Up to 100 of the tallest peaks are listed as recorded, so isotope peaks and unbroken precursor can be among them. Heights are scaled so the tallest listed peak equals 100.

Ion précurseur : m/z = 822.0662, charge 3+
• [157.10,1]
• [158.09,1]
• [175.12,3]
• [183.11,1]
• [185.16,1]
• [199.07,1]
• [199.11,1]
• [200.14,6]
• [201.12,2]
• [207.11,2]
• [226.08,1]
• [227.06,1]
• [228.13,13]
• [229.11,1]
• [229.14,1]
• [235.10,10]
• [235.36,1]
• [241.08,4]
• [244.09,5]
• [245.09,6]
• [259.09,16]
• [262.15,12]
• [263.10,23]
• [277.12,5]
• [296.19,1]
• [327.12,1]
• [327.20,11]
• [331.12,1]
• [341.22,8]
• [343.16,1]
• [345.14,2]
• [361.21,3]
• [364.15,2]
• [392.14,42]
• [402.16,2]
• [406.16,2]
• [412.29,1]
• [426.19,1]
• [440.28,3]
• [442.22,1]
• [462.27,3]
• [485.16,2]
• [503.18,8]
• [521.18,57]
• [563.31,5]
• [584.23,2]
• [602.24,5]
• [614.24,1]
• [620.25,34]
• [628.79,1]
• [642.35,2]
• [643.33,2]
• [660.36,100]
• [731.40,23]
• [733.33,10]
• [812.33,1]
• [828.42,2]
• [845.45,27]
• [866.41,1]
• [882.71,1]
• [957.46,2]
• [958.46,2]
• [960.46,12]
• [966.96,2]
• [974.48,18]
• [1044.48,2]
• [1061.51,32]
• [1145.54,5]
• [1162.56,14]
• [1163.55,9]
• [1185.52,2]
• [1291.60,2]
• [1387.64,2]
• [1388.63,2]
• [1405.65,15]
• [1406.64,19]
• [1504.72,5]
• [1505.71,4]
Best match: [Formyl]-SFEEVINLVDQTSENAPTTVSR, more likely than not or S[Formyl]FEEVINLVDQTSENAPTTVSR, less likely
Protein: Serine/threonine-protein kinase/endoribonuclease IRE1 (ERN1, O75460) | Location: 399-420 | Organism: Homo sapiens | Observed mass: 2463.177 Da
Interpreted peaks, taking the likeliest candidate: y6 = 660.36, b4 = 521.18, b3 = 392.14, b5 = 620.25, y10 = 1061.51, y8 = 845.45, y7 = 731.40, b2 = 263.10, y9 = 974.48, int(EE) = 259.09, y13 = 1405.65, y11 = 1162.56, int(IN) = 228.13, b8 = 960.46, y2 = 262.15, int(VIN) = 327.20, b6 = 733.33, a2 = 235.10, b4-H2O = 503.18, int(INL) = 341.22, int(IN-CO) = 200.14, b2-H2O = 245.09, y5 = 563.31, int(FE) = 277.12, y14 = 1504.72, int(DQ) = 244.09, b5-H2O = 602.24, int(EE-H2O) = 241.08, y1 = 175.12, y3 = 361.21, int(VINL) = 440.28, y4 = 462.27, a3 = 364.15, int(DQT) = 345.14, y6-H2O = 642.35, y9-NH3 = 957.46, int(FEE) = 406.16, y13-H2O = 1387.64, int(TV) = 201.12, y8-NH3 = 828.42, int(SENA) = 402.16, y10-NH3 = 1044.48, y6-NH3 = 643.33, int(SEN) = 331.12, y16^2 = 866.41, int(IN) iso1 = 229.14, int(TV-H2O) = 183.11, int(EV) = 229.11, int(VDQ) = 343.16, int(PT) = 199.11, y1-NH3 = 158.09

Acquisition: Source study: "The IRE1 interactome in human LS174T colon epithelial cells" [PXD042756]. Biological source: Homo sapiens. Conditions of this sample: strain: LS174T; material: colon epithelial cell line. Digestion enzyme: trypsin. Instrument: Q Exactive. Processing: isotope clusters collapsed and converted to charge 1; other peaks left as measured.